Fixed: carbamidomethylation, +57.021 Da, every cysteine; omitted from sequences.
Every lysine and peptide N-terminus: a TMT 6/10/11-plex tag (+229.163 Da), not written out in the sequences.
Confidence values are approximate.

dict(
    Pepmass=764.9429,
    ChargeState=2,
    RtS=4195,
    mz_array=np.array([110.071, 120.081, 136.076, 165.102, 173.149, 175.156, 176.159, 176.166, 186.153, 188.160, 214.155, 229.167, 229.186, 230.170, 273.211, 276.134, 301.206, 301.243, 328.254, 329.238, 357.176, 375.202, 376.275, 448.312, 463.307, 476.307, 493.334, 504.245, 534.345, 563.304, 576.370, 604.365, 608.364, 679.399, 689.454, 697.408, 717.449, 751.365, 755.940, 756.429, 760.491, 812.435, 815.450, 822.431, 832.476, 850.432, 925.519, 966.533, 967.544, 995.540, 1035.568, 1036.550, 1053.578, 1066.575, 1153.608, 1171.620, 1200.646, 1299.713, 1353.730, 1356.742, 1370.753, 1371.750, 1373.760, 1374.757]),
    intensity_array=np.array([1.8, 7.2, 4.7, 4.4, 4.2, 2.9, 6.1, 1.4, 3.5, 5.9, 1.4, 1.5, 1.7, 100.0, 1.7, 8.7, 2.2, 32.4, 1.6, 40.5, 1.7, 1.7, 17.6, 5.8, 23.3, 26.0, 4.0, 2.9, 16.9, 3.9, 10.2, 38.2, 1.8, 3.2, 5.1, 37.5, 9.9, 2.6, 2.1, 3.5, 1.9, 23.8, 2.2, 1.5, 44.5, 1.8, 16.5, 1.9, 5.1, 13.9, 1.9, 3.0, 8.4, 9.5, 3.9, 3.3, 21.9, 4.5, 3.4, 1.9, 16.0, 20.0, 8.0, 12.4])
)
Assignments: imm(F) at 120.081; imm(Y) at 136.076; intact tag at 230.170; internal FQ at 276.134; a1+ at 301.243; b1+ at 329.238; internal QID at 357.176; y1+ at 376.275; a2+ at 448.312; y2+ at 463.307; b2+ at 476.307; internal FQID at 504.245; y3+ at 534.345; a3+ at 576.370; b3+ at 604.365; y4-H2O+ at 679.399; a4+ at 689.454; y4+ at 697.408; b4+ at 717.449; parent-H2O++ at 755.940; parent-NH3++ at 756.429; y5+ at 812.435; b5-NH3+ at 815.450; b5+ at 832.476; y6+ at 925.519; a6+ at 967.544; b6+ at 995.540; y7-H2O+ at 1035.568; y7-NH3+ at 1036.550; y7+ at 1053.578; b7+ at 1066.575; b8+ at 1153.608; y8+ at 1200.646
Possible identities:
* VFQIDYASK, probability 99%
Modified residues: only the fixed ones
Molecular formula: C66[13C]8H115N13[15N]2O19
Calculated monoisotopic mass: 1527.8703 Da
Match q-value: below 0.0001
Protein's organism: Drosophila melanogaster
Precursor neutral mass: 1527.871 Da
Residues whose order the peaks leave open: none

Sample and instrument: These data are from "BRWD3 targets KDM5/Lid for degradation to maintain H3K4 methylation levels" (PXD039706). Derived from Drosophila melanogaster. Sample details: material: embryos; time: 18-24 h after egg laying; extract: anti-HA immunoprecipitation; mixed conditions: BRWD3-HA IP and Oregon-R control IP, 3 replicates each. The protein sample was treated with trypsin for digestion. MS/MS on Orbitrap Fusion, fragmentation by HCD.